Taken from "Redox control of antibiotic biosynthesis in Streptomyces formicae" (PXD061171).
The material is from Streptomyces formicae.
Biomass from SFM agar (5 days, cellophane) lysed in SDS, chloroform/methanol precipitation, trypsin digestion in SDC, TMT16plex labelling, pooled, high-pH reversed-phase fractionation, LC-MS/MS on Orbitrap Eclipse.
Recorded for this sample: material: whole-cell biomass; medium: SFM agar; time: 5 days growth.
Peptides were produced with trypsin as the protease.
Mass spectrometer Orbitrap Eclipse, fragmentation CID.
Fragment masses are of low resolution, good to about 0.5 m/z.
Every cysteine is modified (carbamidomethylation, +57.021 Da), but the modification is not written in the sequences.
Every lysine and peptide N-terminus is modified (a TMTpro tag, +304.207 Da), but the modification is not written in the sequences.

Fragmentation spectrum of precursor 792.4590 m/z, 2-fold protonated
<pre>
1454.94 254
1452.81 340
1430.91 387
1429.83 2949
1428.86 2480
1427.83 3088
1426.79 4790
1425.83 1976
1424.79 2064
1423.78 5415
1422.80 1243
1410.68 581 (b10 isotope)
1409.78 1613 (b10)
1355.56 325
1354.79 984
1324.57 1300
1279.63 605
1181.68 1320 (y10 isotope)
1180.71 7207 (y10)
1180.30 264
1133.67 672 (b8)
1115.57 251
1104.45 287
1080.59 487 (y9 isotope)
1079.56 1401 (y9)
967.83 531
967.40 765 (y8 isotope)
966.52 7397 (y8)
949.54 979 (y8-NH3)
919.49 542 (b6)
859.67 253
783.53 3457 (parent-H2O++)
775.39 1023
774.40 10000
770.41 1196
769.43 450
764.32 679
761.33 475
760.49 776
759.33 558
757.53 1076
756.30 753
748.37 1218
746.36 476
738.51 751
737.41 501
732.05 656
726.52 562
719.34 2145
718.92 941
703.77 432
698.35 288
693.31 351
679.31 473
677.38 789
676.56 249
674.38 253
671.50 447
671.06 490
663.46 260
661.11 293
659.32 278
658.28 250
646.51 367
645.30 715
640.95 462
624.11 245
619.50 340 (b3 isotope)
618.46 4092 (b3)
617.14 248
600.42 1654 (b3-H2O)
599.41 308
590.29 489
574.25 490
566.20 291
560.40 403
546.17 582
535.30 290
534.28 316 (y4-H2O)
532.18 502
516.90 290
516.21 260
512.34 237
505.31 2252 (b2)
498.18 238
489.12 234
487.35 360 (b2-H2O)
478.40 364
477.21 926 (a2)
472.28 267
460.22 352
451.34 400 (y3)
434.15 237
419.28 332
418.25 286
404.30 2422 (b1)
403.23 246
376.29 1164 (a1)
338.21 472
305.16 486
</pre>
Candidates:
* VTIPGFLTFER (prob. 0.99)
Mods: only the fixed ones | Molecular formula: C69[13C]7H119N15[15N]2O19 | Calculated mass: 1582.9044 Da | Mass error: -0.6 ppm | Share of listed intensity explained: 37% | Cleavages seen: 6 of 10 | Residues whose order the peaks leave open: P4-F6, L7-T8, F9-E10